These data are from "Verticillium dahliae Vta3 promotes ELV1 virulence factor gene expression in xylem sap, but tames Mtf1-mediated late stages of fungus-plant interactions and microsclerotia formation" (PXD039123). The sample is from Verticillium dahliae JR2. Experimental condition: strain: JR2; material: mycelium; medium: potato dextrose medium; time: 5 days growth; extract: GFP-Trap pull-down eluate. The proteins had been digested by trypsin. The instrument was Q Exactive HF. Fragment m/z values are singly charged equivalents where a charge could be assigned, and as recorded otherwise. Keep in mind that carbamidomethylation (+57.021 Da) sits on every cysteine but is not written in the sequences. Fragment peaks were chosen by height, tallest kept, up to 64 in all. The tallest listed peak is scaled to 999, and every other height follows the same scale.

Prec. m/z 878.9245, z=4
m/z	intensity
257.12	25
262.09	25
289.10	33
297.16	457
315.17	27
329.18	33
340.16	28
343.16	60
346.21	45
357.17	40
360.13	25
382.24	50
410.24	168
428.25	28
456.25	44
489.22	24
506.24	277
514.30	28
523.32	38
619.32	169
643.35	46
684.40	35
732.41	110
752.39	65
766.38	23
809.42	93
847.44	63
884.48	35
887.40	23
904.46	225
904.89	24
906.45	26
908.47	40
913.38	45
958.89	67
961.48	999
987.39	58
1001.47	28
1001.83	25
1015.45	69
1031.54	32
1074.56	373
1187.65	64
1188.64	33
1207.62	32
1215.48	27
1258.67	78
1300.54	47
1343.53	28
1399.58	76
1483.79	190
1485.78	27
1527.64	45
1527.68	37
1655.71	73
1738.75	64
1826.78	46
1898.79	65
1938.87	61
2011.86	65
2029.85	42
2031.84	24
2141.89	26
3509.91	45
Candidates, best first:
- AIGDCGFEHPSEVQQTCIPQALLGGDIICQAK (prob. 99%)
Elemental formula: C149H238N42O50S3
Theoretical neutral mass: 3511.6534 Da
Precursor error: +4.4 ppm
Protein match: ATP-dependent RNA helicase SUB2 (BJF96_g3778, A0AA44WL24)
Protein positions: 68-99
Organism: Verticillium dahliae
Measured neutral mass: 3511.669 Da
What each peak is:
346.21  y3
506.24  y4
619.32  y5
732.41  y6
847.44  y7
904.46  y8
961.48  y9
1074.56  y10
1187.65  y11
1258.67  y12
1483.79  y14
357.17  b4
987.39  b9
1300.54  b12
1399.58  b13
1527.64  b14
1655.71  b15
958.89  b17++
2029.85  b18
1015.45  b18++
329.18  y3-NH3
489.22  y4-NH3
1738.75  b16-H2O
1898.79  b17-H2O
2011.86  b18-H2O
257.12  int QQ
262.09  int TC
289.10  int CQ
297.16  int PQA
343.16  int LGGD
360.13  int CQA
410.24  int IPQA
523.32  int PQALL